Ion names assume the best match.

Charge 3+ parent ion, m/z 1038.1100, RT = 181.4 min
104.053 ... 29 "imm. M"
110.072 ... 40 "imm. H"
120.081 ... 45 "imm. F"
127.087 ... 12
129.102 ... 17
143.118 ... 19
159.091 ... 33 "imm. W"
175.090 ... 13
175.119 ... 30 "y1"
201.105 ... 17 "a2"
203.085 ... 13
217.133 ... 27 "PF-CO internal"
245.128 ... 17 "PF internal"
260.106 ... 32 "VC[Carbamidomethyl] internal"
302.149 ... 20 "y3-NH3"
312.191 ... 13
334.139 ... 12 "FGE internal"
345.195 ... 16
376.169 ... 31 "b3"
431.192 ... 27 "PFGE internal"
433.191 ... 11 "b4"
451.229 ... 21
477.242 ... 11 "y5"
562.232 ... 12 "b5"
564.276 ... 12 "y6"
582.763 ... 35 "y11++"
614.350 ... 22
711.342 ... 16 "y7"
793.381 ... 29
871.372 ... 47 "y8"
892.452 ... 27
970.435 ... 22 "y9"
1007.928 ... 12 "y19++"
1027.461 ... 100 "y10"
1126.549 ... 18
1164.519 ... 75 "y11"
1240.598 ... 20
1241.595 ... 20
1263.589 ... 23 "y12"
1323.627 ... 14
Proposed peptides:
1. MPFGELM[Oxidation]FESSSSC[Carbamidomethyl]GWVHGVC[Carbamidomethyl]FSASGSR: probable, 90%
PTMs: oxidation on M7, carbamidomethylation on C14 and carbamidomethylation on C21; Formula: C133H194N36O43S4; Bond coverage: 13 of 27; Source protein: Actin-related protein 2/3 complex subunit 1B (ARPC1B, O15143); Location: 189-216; Order taken from the database: M1-F3, L6-E9, S10-W16, A24-S27

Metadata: Organism of origin: Homo sapiens. Sample conditions: material: peripheral blood mononuclear cells; treatment: untreated control; extract: nuclear proteins; method: Q Exactive LC-MS/MS. Enzyme: trypsin. The peptide ions were fragmented by HCD.